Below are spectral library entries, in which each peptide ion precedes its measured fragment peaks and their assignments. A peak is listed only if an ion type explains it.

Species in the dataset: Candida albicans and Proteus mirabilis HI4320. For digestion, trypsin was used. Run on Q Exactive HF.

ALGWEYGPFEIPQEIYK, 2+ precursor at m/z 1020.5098
120.081 4 immonium F
129.102 6 y1-18
130.087 5 y1-17
136.076 10 immonium Y
147.113 11 y1
155.081 5 int. GP
157.134 15 a2
159.092 63 immonium W
185.128 13 b2
216.114 26 int. GW-28
217.134 8 int. PF-28
226.119 22 int. PQ
242.150 11 b3
244.109 41 int. GW
245.129 6 int. PF
258.108 3 int. QE
302.151 3 int. GPF
310.176 15 y2
316.129 7 int. WE
355.162 51 int. PQE
371.193 6 int. QEI
373.150 14 int. GWE
374.172 19 int. PFE
400.236 13 a4
428.227 6 b4
431.191 9 int. GPFE
468.246 45 int. EIPQ
487.254 6 int. PFEI
529.273 4 a5
552.302 11 y4
557.270 7 b5
631.308 11 int. PQEIY
742.377 3 y12(2+)
777.415 100 y6
890.499 11 y7
1320.682 8 y11
1483.740 4 y12
Est. probability: 99%

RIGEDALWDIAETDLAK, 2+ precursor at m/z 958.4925
129.102 49 y1-18
130.086 42 y1-17
143.119 11 int. IG-28
147.113 53 y1
159.092 18 immonium W
171.114 12 int. IG
173.093 10 int. AE-28
185.129 10 int. AL
200.140 13 y2-18
201.087 23 int. AE
201.124 30 y2-17
218.151 72 y2
229.118 17 int. DI
300.156 16 int. IGE
302.114 23 int. WD
328.116 11 int. ETD-18
330.168 12 int. TDL
331.234 40 y3
346.126 12 int. ETD
446.261 22 y4
547.312 22 y5
554.261 11 b5-17
571.282 71 b5
642.320 23 b6
676.340 8 y6
747.382 17 y7
755.405 47 b7
941.488 18 b8
1039.487 13 b9-17
1056.516 100 b9
1169.593 23 b10
1240.634 15 b11
1585.745 38 b14
1586.743 44 b14 13C
1741.860 12 y16-18
Est. probability: 99%

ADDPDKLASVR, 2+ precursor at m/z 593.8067
158.093 9 y1-17
159.077 20 a2
175.119 45 y1
185.092 23 int. DP-28
187.072 34 b2
213.087 35 int. DP
231.061 6 int. DD
244.129 12 int. DK
257.162 6 y2-17
274.188 5 y2
302.098 18 b3
328.113 12 int. DDP
337.223 6 y6(2+)
341.182 24 int. PDK
344.195 4 y3-17
361.220 22 y3
394.736 4 y7(2+)
415.233 5 y4-17
432.257 91 y4
443.262 38 y8(2+)
454.267 16 int. PDKL
456.211 4 int. DPDK
500.776 5 y9(2+)
525.307 5 int. PDKLA
545.341 100 y5
673.436 67 y6
771.430 5 y7-17
788.464 51 y7
885.515 49 y8
Est. probability: 99%

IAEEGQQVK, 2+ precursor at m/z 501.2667
129.103 21 y1-18
130.086 20 y1-17
147.113 34 y1
157.134 100 a2
173.092 19 int. AE-28
185.129 64 b2
186.087 35 int. GQ
200.139 6 int. QV-28
201.087 25 int. AE
228.134 8 int. QV
231.098 7 int. EE-28
241.082 17 int. EE-18
246.182 17 y2
257.125 6 int. QQ
259.093 8 int. EE
297.120 34 int. EGQ-18
315.128 20 int. EGQ
330.129 8 int. AEE
356.231 19 y3-18
357.214 24 y3-17
374.241 14 y3
413.215 6 int. GQQV
443.188 15 int. EGQQ
484.288 7 y4-18
485.276 12 y4-17
542.290 10 y5-17
559.321 43 y5
670.353 8 y6-18
671.333 5 y6-17
688.362 32 y6
799.400 15 y7-18
817.406 35 y7
888.444 45 y8
Est. probability: 99%